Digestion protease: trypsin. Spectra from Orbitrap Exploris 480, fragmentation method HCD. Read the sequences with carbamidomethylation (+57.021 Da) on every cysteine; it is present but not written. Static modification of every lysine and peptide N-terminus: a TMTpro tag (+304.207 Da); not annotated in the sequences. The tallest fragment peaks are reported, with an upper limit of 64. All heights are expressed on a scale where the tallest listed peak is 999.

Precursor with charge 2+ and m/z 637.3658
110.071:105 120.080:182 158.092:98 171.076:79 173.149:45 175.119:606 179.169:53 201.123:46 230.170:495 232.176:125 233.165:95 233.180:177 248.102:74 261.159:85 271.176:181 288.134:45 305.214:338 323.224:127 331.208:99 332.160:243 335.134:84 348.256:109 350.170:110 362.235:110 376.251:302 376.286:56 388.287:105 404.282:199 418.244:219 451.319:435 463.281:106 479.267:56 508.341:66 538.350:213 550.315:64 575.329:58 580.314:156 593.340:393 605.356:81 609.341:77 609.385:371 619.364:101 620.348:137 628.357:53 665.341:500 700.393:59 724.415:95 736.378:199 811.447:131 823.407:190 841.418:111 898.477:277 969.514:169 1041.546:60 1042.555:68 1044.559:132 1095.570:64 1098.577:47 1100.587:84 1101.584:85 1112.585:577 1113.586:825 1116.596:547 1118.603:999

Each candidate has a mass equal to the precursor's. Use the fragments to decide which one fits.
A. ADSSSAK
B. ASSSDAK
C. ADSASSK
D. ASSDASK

(D)
Looking at matched b and y ions, we get 6 for A, 8 for B, 6 for C and 12 for D.

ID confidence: near certain
Peak annotations:
305.21: cleaved tag
348.26: a1
376.25: b1
451.32: y1
463.28: b2
538.35: y2
550.32: b3
609.39: y3
628.36: precursor-18^2
665.34: b4
724.42: y4
736.38: b5
811.45: y5
823.41: b6
898.48: y6